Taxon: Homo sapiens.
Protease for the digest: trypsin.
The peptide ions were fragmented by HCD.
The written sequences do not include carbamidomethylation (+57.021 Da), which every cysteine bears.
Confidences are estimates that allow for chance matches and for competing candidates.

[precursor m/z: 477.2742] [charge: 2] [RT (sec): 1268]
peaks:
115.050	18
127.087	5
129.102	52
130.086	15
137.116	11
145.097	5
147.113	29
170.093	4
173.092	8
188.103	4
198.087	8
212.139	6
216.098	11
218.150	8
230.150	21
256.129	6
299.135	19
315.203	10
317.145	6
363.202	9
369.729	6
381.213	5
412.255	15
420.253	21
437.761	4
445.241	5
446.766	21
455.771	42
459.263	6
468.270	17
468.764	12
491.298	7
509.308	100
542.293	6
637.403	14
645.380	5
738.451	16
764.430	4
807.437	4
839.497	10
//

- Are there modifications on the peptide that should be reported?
  Yes, this peptide carries carbamylation on the N-terminus.

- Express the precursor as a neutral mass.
  952.534 Da [(m/z − 1.00728) × 2].

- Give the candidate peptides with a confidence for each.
  [Carbamyl]-ATTKPPPAK - almost certain

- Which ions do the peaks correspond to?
  115.050 (b(1)), 129.102 (y(1)-H2O), 130.086 (y(1)-NH3), 147.113 (y(1)), 188.103 (a(2)), 198.087 (b(2)-H2O), 212.139 (internal TK-H2O), 216.098 (b(2)), 218.150 (y(2)), 230.150 (internal TK), 299.135 (b(3)-H2O), 315.203 (y(3)), 317.145 (b(3)), 363.202 (internal PPPA), 369.729 (y(7)(2+)), 412.255 (y(4)), 420.253 (y(8)(2+)), 445.241 (b(4)), 468.270 (p-H2O(2+)), 468.764 (p-NH3(2+)), 509.308 (y(5)), 542.293 (b(5)), 637.403 (y(6)), 738.451 (y(7)), 807.437 (b(8)), 839.497 (y(8))

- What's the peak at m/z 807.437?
  The identity of the m/z 807.437 peak is b(8): the first 8 residues (ATTKPPPA), charge 1+.

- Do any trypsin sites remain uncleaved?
  None were missed.